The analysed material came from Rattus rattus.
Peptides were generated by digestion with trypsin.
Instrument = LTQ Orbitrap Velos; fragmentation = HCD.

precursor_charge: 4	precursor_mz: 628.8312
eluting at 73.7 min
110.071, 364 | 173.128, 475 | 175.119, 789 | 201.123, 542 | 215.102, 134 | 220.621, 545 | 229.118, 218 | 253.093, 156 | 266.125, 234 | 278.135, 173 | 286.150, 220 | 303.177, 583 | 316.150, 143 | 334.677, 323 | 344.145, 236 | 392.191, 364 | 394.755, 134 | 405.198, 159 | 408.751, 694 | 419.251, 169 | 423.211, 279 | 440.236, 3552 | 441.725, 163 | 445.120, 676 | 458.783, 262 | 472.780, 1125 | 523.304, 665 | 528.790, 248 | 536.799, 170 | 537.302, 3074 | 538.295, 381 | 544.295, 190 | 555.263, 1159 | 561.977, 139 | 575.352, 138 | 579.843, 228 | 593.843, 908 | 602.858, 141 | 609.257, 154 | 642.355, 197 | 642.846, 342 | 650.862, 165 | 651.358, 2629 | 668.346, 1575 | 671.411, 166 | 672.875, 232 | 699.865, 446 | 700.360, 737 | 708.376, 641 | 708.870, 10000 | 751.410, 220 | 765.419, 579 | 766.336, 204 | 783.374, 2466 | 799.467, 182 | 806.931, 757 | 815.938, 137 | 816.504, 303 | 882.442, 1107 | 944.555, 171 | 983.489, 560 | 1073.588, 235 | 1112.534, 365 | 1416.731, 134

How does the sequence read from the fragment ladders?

Since the precursor at m/z 628.8312 has charge 4+, its neutral mass is 2511.296 Da.

y-ion series, C-terminus onward, starting at 19.018 (water plus a proton):
y1 175.119: +156.101 = R
y2 303.177: +128.058 = Q
y3 440.236: +137.059 = H
y4 555.263: +115.027 = D
y5 668.346: +113.083 = L/I
y6 783.374: +115.028 = D
y7 882.442: +99.068 = V
y8 983.489: +101.047 = T
Mass difference, last y ion to MH+: 1528.81 = an unassigned stretch

b ions read from the N-terminal end; the starting point is a proton (1.007):
b1 419.251: +418.244 = N with the terminal +304.21
b2 575.352: +156.101 = R
b4 816.504: +241.152 = a gap, perhaps L/I + Q
b5 944.555: +128.051 = Q
b6 1073.588: +129.033 = E
b(n) 1416.731: +343.143 = an unassigned stretch

Across the two ladders, b 1416.731 to the complement of y 983.489: 113.09 = L/I

Together the steps give [+304.2054]-NR[241.152]QE[343.143]LTVDLDHQR, with each open stretch written as its mass. L = Leu or Ile.

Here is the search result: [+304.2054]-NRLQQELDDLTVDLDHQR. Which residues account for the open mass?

The gap of 241.152 is LQ, calculated 241.143.
The gap of 343.143 is LDD, calculated 343.138.
Its calculated mass is 2511.298 Da, and the precursor gives 2511.296.

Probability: 99%
Interpreted peaks:
110.07,immonium H
173.13,int. TV-CO
175.12,y(1)
201.12,int. TV
215.10,int. VD
220.62,y(3)²⁺
229.12,int. LD
253.09,int. DH
266.13,int. HQ
278.14,y(4)²⁺
286.15,y(2)-NH3
303.18,y(2)
316.15,int. TVD
334.68,y(5)²⁺
344.15,int. LDD
392.19,y(6)²⁺
408.75,b(4)²⁺
419.25,b(1)
423.21,y(3)-NH3
440.24,y(3)
441.73,y(7)²⁺
472.78,b(5)²⁺
528.79,b(6)-NH3²⁺
537.30,b(6)²⁺
555.26,y(4)
575.35,b(2)
593.84,b(7)²⁺
642.36,b(8)-H2O²⁺
642.85,b(8)-NH3²⁺
651.36,b(8)²⁺
668.35,y(5)
671.41,b(3)-NH3
699.87,b(9)-H2O²⁺
700.36,b(9)-NH3²⁺
708.87,b(9)²⁺
765.42,b(10)²⁺
783.37,y(6)
799.47,b(4)-NH3
806.93,b(11)-H2O²⁺
815.94,b(11)²⁺
816.50,b(4)
882.44,y(7)
944.56,b(5)
983.49,y(8)
1073.59,b(6)
1416.73,b(9)